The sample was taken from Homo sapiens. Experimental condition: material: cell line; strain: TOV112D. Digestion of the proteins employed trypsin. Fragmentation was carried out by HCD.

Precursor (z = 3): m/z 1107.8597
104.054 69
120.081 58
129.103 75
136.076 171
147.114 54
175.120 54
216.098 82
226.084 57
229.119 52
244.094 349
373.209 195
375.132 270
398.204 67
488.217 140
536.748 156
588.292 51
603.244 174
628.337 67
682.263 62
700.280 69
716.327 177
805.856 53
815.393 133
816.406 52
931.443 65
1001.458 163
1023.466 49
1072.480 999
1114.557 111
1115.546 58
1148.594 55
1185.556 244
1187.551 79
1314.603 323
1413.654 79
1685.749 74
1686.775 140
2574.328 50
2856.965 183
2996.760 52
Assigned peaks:
1072.480 → y9
244.094 → b2
1314.603 → y11
375.132 → b3
1185.556 → y10
373.209 → y3
716.327 → b6
603.244 → b5
136.076 → immonium Y
1001.458 → b9
536.748 → y9++
1686.775 → y15
488.217 → b4
815.393 → b7
1114.557 → b10
216.098 → a2
1413.654 → y12
1187.551 → y21-H2O++
129.103 → y1-H2O
104.054 → immonium M
700.280 → PEEENT internal
226.084 → b2-H2O
147.114 → y1
229.119 → y4-NH3++
588.292 → y5
Best candidate: NEMLDIVDAIYQMVGN(deam)TVELPEEENTPEK
Chance of being right: 55%
Other possibilities: NEMLDIVDAIYQMVGNTVELPEEENTPEK as its M+1 isotope (prob. 40%)
Organism: Homo sapiens